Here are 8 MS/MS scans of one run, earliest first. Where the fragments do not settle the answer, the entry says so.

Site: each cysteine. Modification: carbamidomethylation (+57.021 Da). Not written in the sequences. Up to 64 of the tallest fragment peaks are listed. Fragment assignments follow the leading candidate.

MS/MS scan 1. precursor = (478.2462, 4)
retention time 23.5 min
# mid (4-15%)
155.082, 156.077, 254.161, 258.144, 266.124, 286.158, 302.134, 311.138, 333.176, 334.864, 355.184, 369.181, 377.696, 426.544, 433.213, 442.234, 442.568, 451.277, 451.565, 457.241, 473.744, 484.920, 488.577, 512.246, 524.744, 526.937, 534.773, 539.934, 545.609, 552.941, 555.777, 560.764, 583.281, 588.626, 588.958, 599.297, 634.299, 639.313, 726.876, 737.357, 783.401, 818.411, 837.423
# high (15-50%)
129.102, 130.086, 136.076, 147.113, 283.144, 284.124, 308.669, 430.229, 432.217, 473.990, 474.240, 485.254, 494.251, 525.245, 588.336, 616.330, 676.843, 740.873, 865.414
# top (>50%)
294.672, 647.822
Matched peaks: y(11)++ at 647.822 | y(11)+++ at 432.217 | b(5)+ at 616.330 | y(4)+ at 430.229 | b(5)++ at 308.669 | b(12)++ at 740.873 | b(12)+++ at 494.251 | prec-NH3++++ at 473.990 | b(11)++ at 676.843 | int. PGE at 284.124 | prec-NH3++++ isotope at 474.240 | y(1)-NH3+ at 130.086 | y(1)-H2O+ at 129.102 | a(5)+ at 588.336 | y(1)+ at 147.113 | b(2)+ at 254.161 | y(10)++ at 599.297 | b(14)+++ at 545.609 | b(11)+++ at 451.565 | y(11)-NH3++ at 639.313 | int. PEREPQ at 737.357 | b(15)+++ isotope at 588.958 | int. PG at 155.082 | b(9)-NH3++ at 555.777 | y(3)+ at 333.176 | y(14)+++ at 552.941 | int. PERE at 512.246 | int. QH at 266.124 | prec-H2O++++ at 473.744 | b(15)+++ at 588.626 | y(7)+ at 783.401 | y(2)-H2O+ at 258.144 | y(9)++ at 534.773
Best hit: PRPQHPEREPQQPGEK
Estimated probability: 0.99
Other contenders: none

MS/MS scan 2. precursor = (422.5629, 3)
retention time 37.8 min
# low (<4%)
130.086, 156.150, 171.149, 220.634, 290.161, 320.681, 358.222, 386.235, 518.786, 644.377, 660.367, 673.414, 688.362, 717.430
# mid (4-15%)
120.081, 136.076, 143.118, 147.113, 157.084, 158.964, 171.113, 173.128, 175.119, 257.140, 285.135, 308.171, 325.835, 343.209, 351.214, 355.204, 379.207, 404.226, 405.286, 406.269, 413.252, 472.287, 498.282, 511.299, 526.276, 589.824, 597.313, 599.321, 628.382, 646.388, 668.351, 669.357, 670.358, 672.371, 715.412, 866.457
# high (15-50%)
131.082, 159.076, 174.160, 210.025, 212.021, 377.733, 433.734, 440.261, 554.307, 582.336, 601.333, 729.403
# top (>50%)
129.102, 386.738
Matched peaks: a(2)+ at 131.082 | y(7)+ at 729.403 | y(6)+ at 582.336 | y(8)++ at 433.734 | y(11)++ at 554.307 | y(4)+ at 440.261 | b(2)+ at 159.076 | y(5)+ at 511.299 | y(1)+ at 175.119 | int. AGIH at 379.207 | y(8)+ at 866.457 | immonium F at 120.081 | y(3)+ at 343.209 | int. GIH at 308.171 | y(12)++ at 589.824 | y(10)++ at 518.786 | y(4)++ at 220.634
Best hit: SAAGIHFAAPPAR
Estimated probability: 0.99
Other contenders: none

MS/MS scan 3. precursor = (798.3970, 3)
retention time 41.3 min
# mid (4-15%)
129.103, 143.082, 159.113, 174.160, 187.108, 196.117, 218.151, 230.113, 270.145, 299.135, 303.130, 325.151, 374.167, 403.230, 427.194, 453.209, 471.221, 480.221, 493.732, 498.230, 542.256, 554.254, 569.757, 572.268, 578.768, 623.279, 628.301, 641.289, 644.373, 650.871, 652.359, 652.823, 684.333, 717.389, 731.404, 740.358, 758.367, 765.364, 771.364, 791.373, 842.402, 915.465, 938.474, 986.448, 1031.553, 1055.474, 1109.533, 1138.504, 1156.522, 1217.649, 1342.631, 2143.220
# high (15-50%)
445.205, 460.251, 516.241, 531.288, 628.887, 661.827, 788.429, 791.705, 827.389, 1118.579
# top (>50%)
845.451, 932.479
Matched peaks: y(11)+ at 932.479 | y(10)+ at 845.451 | y(13)+ at 1118.579 | b(6)+ at 516.241 | y(6)+ at 531.288 | y(9)+ at 788.429 | y(5)+ at 460.251 | b(5)+ at 445.205 | y(12)+ at 1031.553 | b(6)-H2O+ at 498.230 | y(1)-H2O+ at 129.103 | y(7)+ at 644.373 | y(8)+ at 731.404 | int. PASAGS at 471.221 | b(14)-H2O+ at 1156.522 | b(9)+ at 771.364 | b(5)-H2O+ at 427.194 | b(8)+ at 684.333 | b(16)-H2O+ at 1342.631 | y(2)+ at 218.151 | y(14)+ at 1217.649 | int. VS at 187.108 | y(22)++ at 938.474 | b(12)+ at 986.448 | int. SSQ at 303.130 | int. VS-CO at 159.113 | b(2)+ at 143.082 | b(10)+ at 842.402 | b(13)-H2O+ at 1055.474 | b(4)-H2O+ at 299.135 | b(3)+ at 230.113 | int. ASSQ at 374.167 | y(4)+ at 403.230
Best hit: AASSQAPASAGSSTVSVSGGSIAGNAAK selected as M+2
Estimated probability: 0.99
Other contenders: none

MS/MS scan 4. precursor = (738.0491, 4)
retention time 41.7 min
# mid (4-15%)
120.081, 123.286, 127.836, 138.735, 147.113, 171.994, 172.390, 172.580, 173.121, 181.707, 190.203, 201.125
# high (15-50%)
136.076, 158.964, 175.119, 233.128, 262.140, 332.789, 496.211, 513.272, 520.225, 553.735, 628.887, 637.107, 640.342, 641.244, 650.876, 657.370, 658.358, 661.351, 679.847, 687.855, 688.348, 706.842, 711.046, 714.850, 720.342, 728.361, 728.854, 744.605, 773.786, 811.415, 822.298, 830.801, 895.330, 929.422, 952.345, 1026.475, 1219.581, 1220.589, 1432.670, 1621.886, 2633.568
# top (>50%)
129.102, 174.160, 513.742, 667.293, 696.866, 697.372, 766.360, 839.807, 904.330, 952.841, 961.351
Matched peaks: y(5)+ at 667.293 | y(6)+ at 766.360 | b(15)++ at 961.351 | b(15)-NH3++ at 952.841 | y(8)++ at 513.742 | b(13)++ at 839.807 | y(1)-H2O+ at 129.102 | b(14)++ at 904.330 | b(13)-H2O++ at 830.801 | y(7)+ at 929.422 | y(8)+ at 1026.475 | b(15)-H2O++ at 952.345 | b(14)-H2O++ at 895.330 | immonium Y at 136.076 | b(12)-NH3++ at 773.786 | y(4)+ at 520.225 | y(2)+ at 262.140 | y(1)+ at 147.113 | immonium F at 120.081
Best hit: EEEHQEQHEEEEDENPYVFEEDK selected as M+2
Estimated probability: 0.90
Other contenders: none

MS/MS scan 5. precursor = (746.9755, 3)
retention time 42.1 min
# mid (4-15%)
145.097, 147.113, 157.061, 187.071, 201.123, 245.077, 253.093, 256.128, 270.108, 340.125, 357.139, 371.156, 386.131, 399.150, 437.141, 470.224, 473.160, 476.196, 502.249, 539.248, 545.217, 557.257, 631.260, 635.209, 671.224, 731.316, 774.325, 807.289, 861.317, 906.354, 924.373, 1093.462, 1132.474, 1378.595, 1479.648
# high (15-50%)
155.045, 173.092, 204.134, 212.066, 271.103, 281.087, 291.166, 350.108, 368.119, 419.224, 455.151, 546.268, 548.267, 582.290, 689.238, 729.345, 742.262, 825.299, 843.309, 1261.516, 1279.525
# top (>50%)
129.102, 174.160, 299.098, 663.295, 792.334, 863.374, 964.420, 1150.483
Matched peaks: y(8)+ at 863.374 | y(1)-H2O+ at 129.102 | y(7)+ at 792.334 | y(11)+ at 1150.483 | b(4)+ at 299.098 | y(9)+ at 964.420 | y(6)+ at 663.295 | b(5)-H2O+ at 368.119 | y(12)+ at 1279.525 | a(4)+ at 271.103 | y(3)+ at 291.166 | y(5)+ at 548.267 | b(3)+ at 212.066 | b(9)-H2O+ at 742.262 | b(4)-H2O+ at 281.087 | y(12)-H2O+ at 1261.516 | b(8)+ at 689.238 | b(6)-H2O+ at 455.151 | y(2)+ at 204.134 | b(2)+ at 155.045 | b(10)-H2O+ at 843.309 | y(4)+ at 419.224 | int. TA at 173.092 | b(8)-H2O+ at 671.224 | y(7)-H2O+ at 774.325 | b(5)+ at 386.131 | int. EG at 187.071 | y(11)-H2O+ at 1132.474 | y(10)+ at 1093.462 | int. TV at 201.123 | int. ED at 245.077 | b(10)+ at 861.317 | y(13)+ at 1378.595 | int. TA-CO at 145.097 | y(14)-H2O++ at 731.316 | y(14)+ at 1479.648 | y(12)-H2O++ at 631.260 | y(1)+ at 147.113 | b(6)+ at 473.160
Best hit: GN[-17.0265]GSSSDTATVEGETAEDEQSGK
Estimated probability: 0.70
Other contenders: none

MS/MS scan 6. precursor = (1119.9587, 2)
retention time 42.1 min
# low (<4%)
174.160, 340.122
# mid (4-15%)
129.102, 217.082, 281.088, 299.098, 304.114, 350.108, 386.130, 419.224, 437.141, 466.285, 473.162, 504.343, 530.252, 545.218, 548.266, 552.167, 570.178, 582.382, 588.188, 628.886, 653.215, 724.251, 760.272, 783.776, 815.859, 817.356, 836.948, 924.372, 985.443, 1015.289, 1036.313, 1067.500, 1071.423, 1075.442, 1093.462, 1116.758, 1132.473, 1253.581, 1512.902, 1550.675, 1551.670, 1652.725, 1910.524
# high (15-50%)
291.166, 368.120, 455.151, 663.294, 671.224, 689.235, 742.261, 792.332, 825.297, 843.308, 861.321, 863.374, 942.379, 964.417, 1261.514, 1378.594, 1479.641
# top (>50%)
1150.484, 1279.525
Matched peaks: y(12)+ at 1279.525 | y(11)+ at 1150.484 | y(14)+ at 1479.641 | b(8)+ at 689.235 | b(10)-H2O+ at 843.308 | b(9)-H2O+ at 742.261 | y(13)+ at 1378.594 | y(9)+ at 964.417 | y(8)+ at 863.374 | b(11)-H2O+ at 942.379 | y(12)-H2O+ at 1261.514 | b(8)-H2O+ at 671.224 | b(5)-H2O+ at 368.120 | y(7)+ at 792.332 | y(6)+ at 663.294 | y(3)+ at 291.166 | b(6)-H2O+ at 455.151 | b(10)+ at 861.321 | y(10)+ at 1093.462 | b(4)+ at 299.098 | y(4)+ at 419.224 | b(9)+ at 760.272 | b(7)+ at 588.188 | y(5)+ at 548.266 | b(7)-H2O+ at 570.178 | b(5)+ at 386.130 | y(15)+ isotope at 1551.670 | b(6)+ at 473.162 | y(1)-H2O+ at 129.102 | y(11)-H2O+ at 1132.473 | y(15)+ at 1550.675 | y(10)-H2O+ at 1075.442 | y(16)-H2O++ at 817.356 | b(4)-H2O+ at 281.088 | b(12)-H2O+ at 1071.423 | int. SDT at 304.114 | int. DT at 217.082 | y(5)-H2O+ at 530.252
Best hit: GN[-17.0265]GSSSDTATVEGETAEDEQSGK
Estimated probability: 0.70
Other contenders: none

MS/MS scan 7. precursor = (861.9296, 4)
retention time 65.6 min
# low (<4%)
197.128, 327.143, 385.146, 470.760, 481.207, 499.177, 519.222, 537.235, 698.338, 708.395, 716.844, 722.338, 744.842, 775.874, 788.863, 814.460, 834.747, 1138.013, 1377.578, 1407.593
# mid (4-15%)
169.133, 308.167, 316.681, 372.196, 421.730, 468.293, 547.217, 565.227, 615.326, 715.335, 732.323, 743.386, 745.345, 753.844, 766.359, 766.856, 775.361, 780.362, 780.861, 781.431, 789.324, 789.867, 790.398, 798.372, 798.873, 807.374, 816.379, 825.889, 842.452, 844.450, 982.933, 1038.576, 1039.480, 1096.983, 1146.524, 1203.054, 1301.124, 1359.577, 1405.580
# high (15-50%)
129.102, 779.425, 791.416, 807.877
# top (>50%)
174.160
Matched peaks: y(1)-H2O+ at 129.102 | y(22)++ at 1301.124 | b(7)+ at 842.452 | b(6)++ at 372.196 | b(6)+ at 743.386 | b(5)+ at 615.326 | b(4)+ at 468.293 | y(19)++ at 1146.524 | y(18)++ at 1096.983 | b(5)++ at 308.167 | b(9)+ at 1038.576 | y(20)++ at 1203.054 | b(7)++ at 421.730 | y(16)++ at 982.933 | y(17)++ at 1039.480 | a(7)+ at 814.460 | y(6)-H2O+ at 722.338 | y(19)-NH3++ at 1138.013
Best hit: RTPLM[+15.9949]QVPVLVDLN[+0.9840]GNHLWVNCEQQYSSK selected as M+2
Estimated probability: 0.45
Other contenders: RTPLM[+15.9949]QVPVLVDLNGN[+0.9840]HLWVNCEQQYSSK selected as M+2 - 0.10; RTPLM[+15.9949]QVPVLVDLNGNHLWVN[+0.9840]CEQQYSSK selected as M+2 - 0.05

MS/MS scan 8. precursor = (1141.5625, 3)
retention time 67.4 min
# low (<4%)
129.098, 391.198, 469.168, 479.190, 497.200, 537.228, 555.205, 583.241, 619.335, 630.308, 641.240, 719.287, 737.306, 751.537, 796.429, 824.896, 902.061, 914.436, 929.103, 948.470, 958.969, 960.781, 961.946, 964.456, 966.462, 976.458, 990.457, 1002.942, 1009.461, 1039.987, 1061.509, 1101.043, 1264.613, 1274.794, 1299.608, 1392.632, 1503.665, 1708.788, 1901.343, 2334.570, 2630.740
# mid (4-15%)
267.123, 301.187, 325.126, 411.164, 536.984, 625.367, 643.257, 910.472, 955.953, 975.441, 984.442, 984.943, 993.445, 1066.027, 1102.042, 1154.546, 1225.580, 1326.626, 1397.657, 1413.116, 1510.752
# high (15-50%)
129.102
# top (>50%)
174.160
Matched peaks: y(1)-H2O+ at 129.102 | y(13)+ at 1326.626 | y(6)+ at 625.367 | y(11)+ at 1154.546 | y(3)+ at 301.187 | b(17)++ at 955.953 | y(14)+ at 1397.657 | y(9)+ at 910.472 | y(12)+ at 1225.580 | y(15)+ at 1510.752 | y(8)+ at 796.429 | b(14)-NH3+ at 1503.665 | b(13)+ at 1392.632 | int. LNY at 391.198 | b(6)+ at 630.308
Best hit: ATLTQDMKDM[+15.9949]IGAQLNYLATADENGNPQVGPK selected as M+2
Estimated probability: 0.55
Other contenders: ATLTQDM[+15.9949]KDMIGAQLNYLATADENGNPQVGPK selected as M+2 - 0.30
The site of the modification is ambiguous.

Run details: The protease used was trypsin. Instrument for these spectra: Q Exactive HF.